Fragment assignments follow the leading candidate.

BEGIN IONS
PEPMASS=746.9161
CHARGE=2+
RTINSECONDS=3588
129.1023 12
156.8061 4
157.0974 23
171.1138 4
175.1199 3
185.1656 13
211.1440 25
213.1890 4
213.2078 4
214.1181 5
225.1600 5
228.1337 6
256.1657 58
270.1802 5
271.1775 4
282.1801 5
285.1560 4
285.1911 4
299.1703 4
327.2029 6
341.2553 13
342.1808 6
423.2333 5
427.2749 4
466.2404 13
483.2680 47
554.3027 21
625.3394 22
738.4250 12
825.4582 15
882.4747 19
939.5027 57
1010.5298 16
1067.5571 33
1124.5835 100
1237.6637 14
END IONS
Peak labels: 175.1199 y_1 +R | 483.2680 y_5 | 554.3027 y_6 +A | 625.3394 y_7 +A | 738.4250 y_8 +L | 825.4582 y_9 +S | 882.4747 y_10 +G | 939.5027 y_11 +G | 1010.5298 y_12 +A | 1067.5571 y_13 +G | 1124.5835 y_14 +G | 1237.6637 y_15 +I | 157.0974 b_2 +VG | 256.1657 b_3 +V | 466.2404 y_5-NH3 | 129.1023 a_2 | 171.1138 int(IG) | 228.1337 int(IGG) | 270.1802 int(GVI) | 299.1703 int(IGGA) | 327.2029 int(GVIG)
Proposed peptide: VGVIGGAGGSLAAPGGPR
Match confidence: 0.99
Calculated monoisotopic mass: 1491.8158 Da
Precursor error: +1.3 ppm
Explained intensity: 83%
Bonds covered: 13 of 17
Neutral mass: 1491.818 Da

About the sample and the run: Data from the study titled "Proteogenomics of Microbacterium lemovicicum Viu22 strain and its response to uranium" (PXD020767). The sample was taken from Microbacterium sp. LEw-1055. Sample conditions: strain: Viu22. Digestion enzyme: trypsin. Mass spectrometer used: Q Exactive HF.